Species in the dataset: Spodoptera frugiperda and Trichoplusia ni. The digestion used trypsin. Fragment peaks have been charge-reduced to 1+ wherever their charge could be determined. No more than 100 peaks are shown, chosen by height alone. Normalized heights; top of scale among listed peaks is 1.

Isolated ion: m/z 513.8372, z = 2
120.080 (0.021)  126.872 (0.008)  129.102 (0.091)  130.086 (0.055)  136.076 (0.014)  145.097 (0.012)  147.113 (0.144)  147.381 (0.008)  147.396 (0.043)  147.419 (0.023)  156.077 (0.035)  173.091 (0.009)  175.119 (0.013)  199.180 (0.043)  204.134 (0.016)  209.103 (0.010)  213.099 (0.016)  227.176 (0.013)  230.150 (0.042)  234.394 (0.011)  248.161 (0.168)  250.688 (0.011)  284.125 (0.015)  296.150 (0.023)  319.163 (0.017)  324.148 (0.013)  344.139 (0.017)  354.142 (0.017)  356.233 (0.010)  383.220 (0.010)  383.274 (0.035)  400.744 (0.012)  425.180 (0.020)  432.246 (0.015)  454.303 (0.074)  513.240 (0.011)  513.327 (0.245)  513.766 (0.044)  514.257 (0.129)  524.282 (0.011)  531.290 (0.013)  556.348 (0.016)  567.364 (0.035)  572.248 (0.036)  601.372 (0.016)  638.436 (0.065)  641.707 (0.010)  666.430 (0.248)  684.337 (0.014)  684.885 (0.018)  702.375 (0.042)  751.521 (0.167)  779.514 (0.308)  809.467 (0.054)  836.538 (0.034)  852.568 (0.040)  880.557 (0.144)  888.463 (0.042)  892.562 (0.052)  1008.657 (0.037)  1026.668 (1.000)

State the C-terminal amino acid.
Lysine, written K.

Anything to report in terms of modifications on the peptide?
No, none to report.

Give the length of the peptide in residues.
9 residues in total.

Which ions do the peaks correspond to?
y1 at 147.113, y2 at 248.161, b2 at 227.176, b3 at 383.274, b5 at 567.364, b6 at 666.430, b7 at 779.514, b8 at 880.557, y1-H2O at 129.102, y1-NH3 at 130.086, y2-H2O at 230.150, a2 at 199.180, a6 at 638.436, a7 at 751.521, a8 at 852.568, precursor at 1026.668

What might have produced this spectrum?
LIRPSVITK (prob. 99%)

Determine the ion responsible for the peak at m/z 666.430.
The peak at m/z 666.430 comes from b6, that is, the first 6 residues (LIRPSV), charge 1+.